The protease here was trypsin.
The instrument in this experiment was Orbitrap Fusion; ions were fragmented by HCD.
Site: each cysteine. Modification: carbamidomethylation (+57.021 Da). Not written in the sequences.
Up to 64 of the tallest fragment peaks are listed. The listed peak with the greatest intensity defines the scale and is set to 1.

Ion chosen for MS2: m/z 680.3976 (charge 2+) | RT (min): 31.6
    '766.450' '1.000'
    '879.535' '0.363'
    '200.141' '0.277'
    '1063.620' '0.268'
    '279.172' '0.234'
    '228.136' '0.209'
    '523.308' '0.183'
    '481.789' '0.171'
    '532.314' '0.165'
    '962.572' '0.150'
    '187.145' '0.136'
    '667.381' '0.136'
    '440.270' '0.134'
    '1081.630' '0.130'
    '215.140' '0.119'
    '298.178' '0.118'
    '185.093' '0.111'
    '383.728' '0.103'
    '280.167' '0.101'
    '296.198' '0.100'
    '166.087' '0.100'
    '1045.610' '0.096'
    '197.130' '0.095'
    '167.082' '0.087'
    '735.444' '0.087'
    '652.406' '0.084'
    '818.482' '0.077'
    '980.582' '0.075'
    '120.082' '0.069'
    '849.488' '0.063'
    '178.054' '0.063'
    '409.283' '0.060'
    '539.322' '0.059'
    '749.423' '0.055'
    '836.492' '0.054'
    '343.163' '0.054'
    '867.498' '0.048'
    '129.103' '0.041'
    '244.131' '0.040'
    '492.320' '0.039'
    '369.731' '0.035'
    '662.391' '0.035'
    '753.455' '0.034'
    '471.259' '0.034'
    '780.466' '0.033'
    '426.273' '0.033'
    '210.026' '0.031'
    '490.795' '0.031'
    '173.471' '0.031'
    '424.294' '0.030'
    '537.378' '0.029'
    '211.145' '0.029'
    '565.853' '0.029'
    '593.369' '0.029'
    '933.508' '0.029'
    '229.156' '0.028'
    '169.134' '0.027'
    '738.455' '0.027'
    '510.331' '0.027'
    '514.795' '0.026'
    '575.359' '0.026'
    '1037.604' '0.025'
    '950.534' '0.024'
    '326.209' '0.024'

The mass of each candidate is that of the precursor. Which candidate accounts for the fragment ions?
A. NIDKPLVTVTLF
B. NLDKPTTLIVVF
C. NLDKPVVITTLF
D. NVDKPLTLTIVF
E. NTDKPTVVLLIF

(C)
Number of matched b and y ions: 9 for A, 4 for B, 13 for C, 2 for D and 3 for E.

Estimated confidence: 99%
Assignments: 120.082 imm. F, 166.087 y1, 169.134 internal PV-CO, 187.145 internal IT-CO, 197.130 internal PV, 200.141 a2, 215.140 internal IT, 228.136 b2, 244.131 internal DK, 279.172 y2, 296.198 internal PVV, 343.163 b3, 383.728 b7^2, 409.283 internal PVVI, 424.294 internal KPVV, 440.270 b8^2, 471.259 b4, 481.789 b9-H2O^2, 490.795 b9^2, 510.331 internal PVVIT, 532.314 b10-H2O^2, 667.381 b6, 738.455 a7, 749.423 b7-NH3, 766.450 b7, 879.535 b8, 962.572 b9-H2O, 980.582 b9, 1063.620 b10-H2O, 1081.630 b10